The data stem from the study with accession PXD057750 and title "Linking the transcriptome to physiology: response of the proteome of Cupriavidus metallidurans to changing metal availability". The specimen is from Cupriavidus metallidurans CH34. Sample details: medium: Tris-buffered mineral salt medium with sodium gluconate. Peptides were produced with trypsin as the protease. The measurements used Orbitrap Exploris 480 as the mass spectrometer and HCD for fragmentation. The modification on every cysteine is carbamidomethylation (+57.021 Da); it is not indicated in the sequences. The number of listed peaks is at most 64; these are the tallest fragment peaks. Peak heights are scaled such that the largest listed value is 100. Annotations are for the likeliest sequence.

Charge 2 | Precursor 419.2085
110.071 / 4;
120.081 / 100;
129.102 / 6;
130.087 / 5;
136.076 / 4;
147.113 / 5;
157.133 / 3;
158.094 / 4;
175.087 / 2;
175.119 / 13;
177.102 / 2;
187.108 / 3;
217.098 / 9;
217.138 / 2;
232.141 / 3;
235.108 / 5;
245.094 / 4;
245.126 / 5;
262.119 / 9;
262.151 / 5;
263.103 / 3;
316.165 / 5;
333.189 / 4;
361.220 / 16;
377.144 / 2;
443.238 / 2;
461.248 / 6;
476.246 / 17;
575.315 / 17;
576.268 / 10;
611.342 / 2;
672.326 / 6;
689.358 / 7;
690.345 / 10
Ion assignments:
m/z 175.119: y1
m/z 262.151: y2
m/z 361.220: y3
m/z 476.246: y4
m/z 575.315: y5
m/z 690.345: y6
m/z 263.103: b2
m/z 576.268: b5
m/z 158.094: y1-NH3
m/z 245.126: y2-NH3
m/z 672.326: y6-H2O
m/z 245.094: b2-H2O
m/z 235.108: a2
m/z 187.108: VS internal
m/z 120.081: immonium F
Match: FN(+0.98)VDVSR
Match probability: 95%
Runners-up: none
Molecular formula: C36H56N10O13
Monoisotopic mass: 836.4028 Da
Precursor error: -0.5 ppm
Bonds covered: 6 of 6
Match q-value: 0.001
Taxon: Cupriavidus metallidurans
Observed mass: 836.402 Da
Residues the ladder does not order: none